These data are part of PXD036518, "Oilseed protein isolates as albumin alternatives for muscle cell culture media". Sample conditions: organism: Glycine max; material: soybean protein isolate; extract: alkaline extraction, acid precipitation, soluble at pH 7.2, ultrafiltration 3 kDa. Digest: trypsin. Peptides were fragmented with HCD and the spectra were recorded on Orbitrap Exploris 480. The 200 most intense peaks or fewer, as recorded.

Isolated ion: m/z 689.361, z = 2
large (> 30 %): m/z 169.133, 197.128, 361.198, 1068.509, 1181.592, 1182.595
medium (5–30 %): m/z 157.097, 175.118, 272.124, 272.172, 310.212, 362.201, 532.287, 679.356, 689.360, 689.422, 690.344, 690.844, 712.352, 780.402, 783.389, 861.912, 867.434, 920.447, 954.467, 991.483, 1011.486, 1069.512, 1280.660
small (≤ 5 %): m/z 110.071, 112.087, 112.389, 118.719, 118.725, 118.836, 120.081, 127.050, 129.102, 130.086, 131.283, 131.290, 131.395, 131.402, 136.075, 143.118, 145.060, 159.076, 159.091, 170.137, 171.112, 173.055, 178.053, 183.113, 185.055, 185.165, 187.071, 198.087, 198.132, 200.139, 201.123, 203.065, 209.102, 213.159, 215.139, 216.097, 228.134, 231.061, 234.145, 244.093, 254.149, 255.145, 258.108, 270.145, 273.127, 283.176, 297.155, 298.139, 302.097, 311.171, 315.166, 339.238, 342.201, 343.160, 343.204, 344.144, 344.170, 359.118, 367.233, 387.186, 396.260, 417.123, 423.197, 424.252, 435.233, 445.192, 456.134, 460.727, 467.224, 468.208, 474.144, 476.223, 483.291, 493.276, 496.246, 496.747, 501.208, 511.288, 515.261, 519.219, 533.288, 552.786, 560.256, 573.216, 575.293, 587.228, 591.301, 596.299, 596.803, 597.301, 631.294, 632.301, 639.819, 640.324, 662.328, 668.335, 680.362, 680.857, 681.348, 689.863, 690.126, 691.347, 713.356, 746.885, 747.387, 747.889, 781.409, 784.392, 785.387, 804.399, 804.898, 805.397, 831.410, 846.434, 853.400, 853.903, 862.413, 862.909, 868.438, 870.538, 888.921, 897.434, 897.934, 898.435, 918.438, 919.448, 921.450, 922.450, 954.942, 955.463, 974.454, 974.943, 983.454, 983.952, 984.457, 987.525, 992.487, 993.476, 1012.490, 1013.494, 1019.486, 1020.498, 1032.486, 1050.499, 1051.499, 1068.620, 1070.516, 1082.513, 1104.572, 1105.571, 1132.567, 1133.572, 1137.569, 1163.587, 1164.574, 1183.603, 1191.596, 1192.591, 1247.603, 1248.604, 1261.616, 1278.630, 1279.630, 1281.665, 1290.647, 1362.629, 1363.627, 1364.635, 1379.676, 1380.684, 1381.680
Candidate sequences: {"PVLGGSSTFPYPR": "secure, 99%"}
Calculated monoisotopic mass: 1376.7089 Da | Explained intensity: 64% | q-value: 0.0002 | Neutral mass: 1376.707 Da | Stretches of unproven order: none
Identified fragments: imm R-NH3 (112.087), imm F (120.081), internal-GS-H2O (127.050), imm Y (136.075), internal-LG-CO (143.118), internal-GS (145.060), a2 (169.133), a2 iso1 (170.137), internal-LG (171.112), y1 (175.118), internal-VL-CO (185.165), b2 (197.128), b2 iso1 (198.132), internal-VL (213.159), internal-LGG (228.134), y2-NH3 (255.145), y2 (272.172), b3 (310.212), internal-LGGS (315.166), a4 (339.238), b4 (367.233), a5 (396.260), b5 (424.252), y3 (435.233), a6 (483.291), b6-H2O (493.276), b6 (511.288), y4-NH3 (515.261), y4 (532.287), y4 iso1 (533.288), y11++ (591.301), y5-NH3 (662.328), y5 (679.356), y5 iso1 (680.362), b8-H2O (681.348), parent++ (689.360), parent++ iso1 (689.863), y6 (780.402), y6 iso1 (781.409), b9 (846.434), y7 (867.434), y7 iso1 (868.438), y8 (954.467), y8 iso1 (955.463), y9-H2O (993.476), y9 (1011.486), y9 iso1 (1012.490), y9 iso2 (1013.494), y10-H2O (1050.499), y10-H2O iso1 (1051.499), y10 (1068.509), y10 iso1 (1069.512), y10 iso2 (1070.516), y11-H2O (1163.587), y11-NH3 (1164.574), y11 (1181.592), y11 iso1 (1182.595), y11 iso2 (1183.603), y12 (1280.660), y12 iso1 (1281.665)